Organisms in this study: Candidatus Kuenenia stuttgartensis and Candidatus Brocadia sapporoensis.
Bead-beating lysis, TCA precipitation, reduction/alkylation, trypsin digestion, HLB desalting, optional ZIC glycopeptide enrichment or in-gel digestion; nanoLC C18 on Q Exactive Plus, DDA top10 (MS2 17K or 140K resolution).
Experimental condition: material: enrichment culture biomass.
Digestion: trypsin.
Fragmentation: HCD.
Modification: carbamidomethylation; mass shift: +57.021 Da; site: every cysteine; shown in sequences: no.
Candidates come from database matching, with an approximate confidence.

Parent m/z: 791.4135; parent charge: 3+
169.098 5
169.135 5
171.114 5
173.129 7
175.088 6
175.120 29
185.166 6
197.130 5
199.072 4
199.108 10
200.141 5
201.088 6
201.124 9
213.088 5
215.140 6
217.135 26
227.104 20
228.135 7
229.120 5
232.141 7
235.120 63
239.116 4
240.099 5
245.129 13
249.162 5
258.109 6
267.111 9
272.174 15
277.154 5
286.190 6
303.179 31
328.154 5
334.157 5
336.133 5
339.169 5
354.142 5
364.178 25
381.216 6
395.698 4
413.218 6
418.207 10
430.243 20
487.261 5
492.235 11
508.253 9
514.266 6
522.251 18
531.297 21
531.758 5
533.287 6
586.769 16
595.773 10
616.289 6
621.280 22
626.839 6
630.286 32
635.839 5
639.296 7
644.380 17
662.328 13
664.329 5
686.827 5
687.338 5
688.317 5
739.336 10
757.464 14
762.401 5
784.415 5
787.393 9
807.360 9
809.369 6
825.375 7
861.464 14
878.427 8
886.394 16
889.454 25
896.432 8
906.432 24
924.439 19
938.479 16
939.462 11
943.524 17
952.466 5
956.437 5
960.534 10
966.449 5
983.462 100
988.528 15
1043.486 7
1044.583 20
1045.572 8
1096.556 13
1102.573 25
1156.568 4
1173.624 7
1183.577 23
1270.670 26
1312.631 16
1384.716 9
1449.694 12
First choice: GRFTAEQVVNPETGEILLDAGR [99%]
PTMs: none | Molecular formula: C102H166N30O35 | Theoretical neutral mass: 2371.2132 Da | Mass error: +2.3 ppm | Intensity explained: 29% | Protein match: DNA-directed RNA polymerase subunit beta (rpoB, Q1Q128) | Residues: 227-248 | Taxon: Kuenenia stuttgartiensis | Residues the ladder does not order: G1-A5, G14-E15
Labelled peaks:
mz,ion
303.179,y3
175.120,y1
1270.670,y12
1102.573,b10
889.454,b8
531.297,y5
1044.583,y10
943.524,y9
644.380,y6
988.528,b9
861.464,a8
757.464,y7
662.328,b6
960.534,a9
418.207,y4
1384.716,y13
1173.624,y11
232.141,y2
514.266,y5-NH3
533.287,b5
626.839,y12-H2O²⁺
635.839,y12²⁺
328.154,internal PET
395.698,b7²⁺